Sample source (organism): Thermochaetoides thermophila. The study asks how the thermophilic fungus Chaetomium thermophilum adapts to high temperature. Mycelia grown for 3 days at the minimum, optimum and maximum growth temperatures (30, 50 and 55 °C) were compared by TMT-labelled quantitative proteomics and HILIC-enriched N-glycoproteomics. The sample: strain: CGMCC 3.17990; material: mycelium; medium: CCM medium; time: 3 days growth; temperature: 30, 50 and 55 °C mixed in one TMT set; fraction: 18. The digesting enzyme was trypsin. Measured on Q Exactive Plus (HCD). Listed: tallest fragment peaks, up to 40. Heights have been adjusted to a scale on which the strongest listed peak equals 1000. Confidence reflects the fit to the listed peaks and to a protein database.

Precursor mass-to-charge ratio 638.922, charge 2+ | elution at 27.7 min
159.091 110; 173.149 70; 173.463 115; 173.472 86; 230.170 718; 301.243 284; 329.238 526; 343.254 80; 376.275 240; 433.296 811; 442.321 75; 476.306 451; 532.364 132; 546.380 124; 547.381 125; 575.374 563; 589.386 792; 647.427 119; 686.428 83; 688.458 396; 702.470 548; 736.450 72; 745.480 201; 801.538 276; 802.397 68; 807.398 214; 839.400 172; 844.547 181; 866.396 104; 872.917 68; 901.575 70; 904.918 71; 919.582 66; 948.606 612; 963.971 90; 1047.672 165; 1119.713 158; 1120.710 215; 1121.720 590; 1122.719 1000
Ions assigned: {"y1": 376.275, "y2": 433.296, "y3": 532.364, "y4": 589.386, "y5": 702.470, "y6": 801.538, "y7": 948.606, "b1": 329.238, "b2": 476.306, "b3": 575.374, "b4": 688.458, "b5": 745.480, "b6": 844.547, "b7": 901.575, "a1": 301.243, "a3": 547.381, "tag ion": 230.170}
Matches:
- [+229.1629]-VFVIGVGK[+229.1629] (99%)
Mods: a TMT 6/10/11-plex tag on the N-terminus and a TMT 6/10/11-plex tag on K8
Chemical formula: C56[13C]8H107N11[15N]2O13
Calculated monoisotopic mass: 1275.8320 Da
Cleavages seen: 7 of 7
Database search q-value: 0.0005
Source protein: L-arabinitol 4-dehydrogenase (CTHT_0058340, G0SCT3)
Protein positions: 297-304
Precursor neutral mass: 1275.829 Da
Residues whose order the peaks leave open: none